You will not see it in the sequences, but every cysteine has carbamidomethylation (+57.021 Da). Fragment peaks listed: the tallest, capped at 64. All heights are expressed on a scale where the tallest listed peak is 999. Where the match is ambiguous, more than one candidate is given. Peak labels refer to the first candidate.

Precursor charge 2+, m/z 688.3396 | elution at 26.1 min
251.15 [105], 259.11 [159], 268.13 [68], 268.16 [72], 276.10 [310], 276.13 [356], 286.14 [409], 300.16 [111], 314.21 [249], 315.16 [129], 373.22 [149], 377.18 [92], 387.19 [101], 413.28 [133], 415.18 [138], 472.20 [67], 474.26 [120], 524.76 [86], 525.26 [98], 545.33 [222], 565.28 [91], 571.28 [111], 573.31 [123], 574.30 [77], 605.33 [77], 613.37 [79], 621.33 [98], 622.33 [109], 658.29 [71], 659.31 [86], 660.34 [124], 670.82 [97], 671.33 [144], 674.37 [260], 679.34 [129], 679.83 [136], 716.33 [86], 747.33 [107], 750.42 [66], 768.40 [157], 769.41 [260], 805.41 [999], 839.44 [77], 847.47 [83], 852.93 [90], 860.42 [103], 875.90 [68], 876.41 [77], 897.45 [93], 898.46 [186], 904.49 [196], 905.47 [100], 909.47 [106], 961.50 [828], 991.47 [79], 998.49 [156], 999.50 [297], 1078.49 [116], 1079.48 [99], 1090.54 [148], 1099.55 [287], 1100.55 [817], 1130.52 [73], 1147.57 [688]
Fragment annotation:
m/z 545.33: y5
m/z 674.37: y6 +E
m/z 805.41: y7 +M
m/z 904.49: y8 +V
m/z 961.50: y9 +G
m/z 1090.54: y10 +E
m/z 1147.57: y11 +G
m/z 574.30: y11^2+
m/z 286.14: b3 +DLG
m/z 415.18: b4 +E
m/z 472.20: b5 +G
m/z 571.28: b6 +V
m/z 1130.52: b11
m/z 565.28: y11-H2O^2+
m/z 268.13: b3-H2O
m/z 387.19: a4
m/z 679.34: precursor-H2O^2+
m/z 679.83: precursor-NH3^2+
m/z 300.16: int(LGE)
Candidates: {"DLGEGVMEGELVK": 0.99}
Bonds covered: 8 of 12
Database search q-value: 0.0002
Protein's organism: Myxococcus xanthus
Cleavage: one end was not made by the enzyme
Residues whose order the peaks leave open: D1-L2, G9-L11, V12-K13

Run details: Organism: Myxococcus xanthus DK 1622. Experimental condition: strain: DK1622 background; material: cells. Enzyme used for proteolysis: trypsin. Acquired on Orbitrap Exploris 480 with HCD.